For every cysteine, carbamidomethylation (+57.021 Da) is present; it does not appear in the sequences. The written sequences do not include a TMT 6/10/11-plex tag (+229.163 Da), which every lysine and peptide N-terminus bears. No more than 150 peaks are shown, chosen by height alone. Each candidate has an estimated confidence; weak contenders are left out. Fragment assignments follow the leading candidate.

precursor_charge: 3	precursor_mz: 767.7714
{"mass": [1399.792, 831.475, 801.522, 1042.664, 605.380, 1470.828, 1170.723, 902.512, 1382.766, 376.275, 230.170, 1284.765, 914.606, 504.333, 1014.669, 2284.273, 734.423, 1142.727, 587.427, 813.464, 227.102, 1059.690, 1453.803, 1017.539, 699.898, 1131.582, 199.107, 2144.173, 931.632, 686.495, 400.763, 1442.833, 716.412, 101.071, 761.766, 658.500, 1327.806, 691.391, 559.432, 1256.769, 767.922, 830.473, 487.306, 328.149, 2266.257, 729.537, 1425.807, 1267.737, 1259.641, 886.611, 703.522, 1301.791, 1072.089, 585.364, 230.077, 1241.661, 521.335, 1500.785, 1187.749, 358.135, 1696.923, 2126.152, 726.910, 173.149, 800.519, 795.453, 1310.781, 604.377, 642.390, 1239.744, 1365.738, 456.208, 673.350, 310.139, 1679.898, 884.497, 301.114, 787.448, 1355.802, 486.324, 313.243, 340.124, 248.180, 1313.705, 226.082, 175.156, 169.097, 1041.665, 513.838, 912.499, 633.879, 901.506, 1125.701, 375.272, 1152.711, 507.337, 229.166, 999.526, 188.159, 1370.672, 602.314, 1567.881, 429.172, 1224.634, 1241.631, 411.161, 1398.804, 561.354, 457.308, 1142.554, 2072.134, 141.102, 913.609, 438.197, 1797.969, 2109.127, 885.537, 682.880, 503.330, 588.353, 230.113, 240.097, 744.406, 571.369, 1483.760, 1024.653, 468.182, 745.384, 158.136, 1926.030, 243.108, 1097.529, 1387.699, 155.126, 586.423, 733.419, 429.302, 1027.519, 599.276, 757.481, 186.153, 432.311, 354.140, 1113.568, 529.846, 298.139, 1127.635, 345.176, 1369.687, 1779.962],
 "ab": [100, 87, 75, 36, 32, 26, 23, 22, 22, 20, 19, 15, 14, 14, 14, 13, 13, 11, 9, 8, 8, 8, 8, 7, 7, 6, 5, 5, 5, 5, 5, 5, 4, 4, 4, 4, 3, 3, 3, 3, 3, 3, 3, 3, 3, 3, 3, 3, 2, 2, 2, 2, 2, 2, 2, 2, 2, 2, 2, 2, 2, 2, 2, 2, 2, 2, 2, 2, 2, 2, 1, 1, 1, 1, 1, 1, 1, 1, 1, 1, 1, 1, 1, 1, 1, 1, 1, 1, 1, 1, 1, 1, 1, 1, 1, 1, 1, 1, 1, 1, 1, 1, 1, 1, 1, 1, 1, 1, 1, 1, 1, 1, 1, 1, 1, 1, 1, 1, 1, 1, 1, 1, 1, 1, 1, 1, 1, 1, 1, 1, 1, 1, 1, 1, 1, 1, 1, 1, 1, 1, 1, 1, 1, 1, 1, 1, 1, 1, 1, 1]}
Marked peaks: y1 +K = 376.28, y2 +Q = 504.33, y3 +T = 605.38, y4 +E = 734.42, y5 +P = 831.48, y6 +A = 902.51, y7 +D = 1017.54, y8 +N = 1131.58, y9 +Q = 1259.64, y10 +Q = 1387.70, y11 +L = 1500.79, b1 +K = 587.43, b2 +V = 686.50, b3 +D = 801.52, b4 +L = 914.61, b5 +Q = 1042.66, b6 +Q = 1170.72, b7 +N = 1284.77, b8 +D = 1399.79, b9 +A = 1470.83, b10 +P = 1567.88, b11 +E = 1696.92, b12 +T = 1797.97, b13 +Q = 1926.03, y2-H2O = 486.32, y2-NH3 = 487.31, y3-NH3 = 588.35, y4-H2O = 716.41, y5-H2O = 813.46, y6-H2O = 884.50, y7-H2O = 999.53, y8-H2O = 1113.57, y9-H2O = 1241.63, y10-H2O = 1369.69, y10-NH3 = 1370.67, y11-NH3 = 1483.76, b5-H2O = 1024.65, b6-H2O = 1152.71, b7-NH3 = 1267.74, b7-H2O²⁺ = 633.88, b8-NH3 = 1382.77, b8-H2O²⁺ = 691.39, b9-NH3 = 1453.80, b9-H2O²⁺ = 726.91, b11-NH3 = 1679.90, b12-H2O = 1779.96, a1 = 559.43, a2 = 658.50, a4 = 886.61, a5 = 1014.67, a6 = 1142.73, a7 = 1256.77, a9 = 1442.83, parent-H2O³⁺ = 761.77, internal AP-CO = 141.10, internal AP = 169.10, internal PE-CO = 199.11, internal PE = 227.10, internal ND = 230.08, internal TQ = 230.11, internal QN = 243.11, internal APE = 298.14, internal NDA = 301.11, internal PET-H2O = 310.14, internal PET = 328.15, internal QND = 358.14, internal QNDA = 429.17, internal PETQ = 456.21, imm Q = 101.07, whole tag = 230.17
Suggested sequence: KVDLQQNDAPETQK (0.99)
Mods: only the fixed ones; Formula: C91[13C]12H172N23[15N]3O32; Calculated mass: 2300.2945 Da; Bond coverage: 13 of 13; From protein: DNA-directed RNA polymerase subunit beta (rpoB, Q932F8); Species: Staphylococcus aureus

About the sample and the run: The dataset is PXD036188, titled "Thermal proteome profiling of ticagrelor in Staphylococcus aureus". The biological material was derived from Staphylococcus aureus. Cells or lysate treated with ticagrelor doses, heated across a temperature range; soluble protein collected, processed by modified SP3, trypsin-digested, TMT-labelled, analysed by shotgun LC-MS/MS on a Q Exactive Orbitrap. The sample: tmt mix: ticagrelor doses and temperatures (2D thermal proteome profiling). The peptides result from digestion with trypsin. Source instrument: Q Exactive.